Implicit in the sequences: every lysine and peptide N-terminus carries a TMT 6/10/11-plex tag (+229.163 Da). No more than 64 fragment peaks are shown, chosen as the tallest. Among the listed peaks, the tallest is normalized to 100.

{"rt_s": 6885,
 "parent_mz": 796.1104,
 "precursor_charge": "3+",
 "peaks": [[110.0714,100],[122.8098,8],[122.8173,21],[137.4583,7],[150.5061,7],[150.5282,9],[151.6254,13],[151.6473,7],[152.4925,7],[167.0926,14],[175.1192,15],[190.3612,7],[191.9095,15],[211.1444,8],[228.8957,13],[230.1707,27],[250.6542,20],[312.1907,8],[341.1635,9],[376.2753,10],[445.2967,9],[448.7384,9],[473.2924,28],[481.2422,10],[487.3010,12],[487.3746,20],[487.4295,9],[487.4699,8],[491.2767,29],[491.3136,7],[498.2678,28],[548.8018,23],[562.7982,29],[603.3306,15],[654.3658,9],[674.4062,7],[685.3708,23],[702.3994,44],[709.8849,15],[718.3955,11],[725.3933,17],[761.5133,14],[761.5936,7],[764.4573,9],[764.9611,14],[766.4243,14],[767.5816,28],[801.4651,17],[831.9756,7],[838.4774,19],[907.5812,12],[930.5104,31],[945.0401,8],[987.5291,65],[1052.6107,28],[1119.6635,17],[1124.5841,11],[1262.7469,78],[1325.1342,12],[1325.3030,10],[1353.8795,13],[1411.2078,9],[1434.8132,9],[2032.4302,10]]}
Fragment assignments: 175.12 (y1); 498.27 (y4); 725.39 (y6); 838.48 (y7); 1052.61 (y9); 1262.75 (y11); 603.33 (b4); 702.40 (b5); 801.47 (b6); 930.51 (b7); 987.53 (b8); 1124.58 (b9); 562.80 (b9(2+)); 718.40 (b12(2+)); 945.04 (b16(2+)); 481.24 (y4-NH3); 685.37 (b5-NH3); 709.88 (b12-NH3(2+)); 766.42 (b13-NH3(2+)); 674.41 (a5); 211.14 (internal PL); 312.19 (internal PLT); 110.07 (immonium H); 230.17 (cleaved tag)
Putative peptide: SANTVVEGHPLTILNLPPER
Match confidence: 90%
Not ruled out: none
Mods: only the fixed ones
Elemental formula: C103[13C]4H177N28[15N]O32
Calculated monoisotopic mass: 2385.3219 Da
Precursor error: -5.2 ppm
Matched intensity: 55%
Cleavages seen: 12 of 19
Peptide ends: one end was not made by the enzyme

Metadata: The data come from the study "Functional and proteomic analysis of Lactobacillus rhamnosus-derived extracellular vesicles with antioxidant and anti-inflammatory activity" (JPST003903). The sample analysed here came from Lacticaseibacillus rhamnosus. Recorded for this sample: strain: BS-Pro-8 (KCTC 15876BP); material: bacterial vesicles (extracellular vesicles and cell-derived vesicles, pooled); method: TMT 6-plex, nano-LC C18, Orbitrap Exploris 480; tmt channels: extracellular vesicles and cell-derived vesicles. Peptides were produced with trypsin as the protease. Peptides were fragmented with HCD.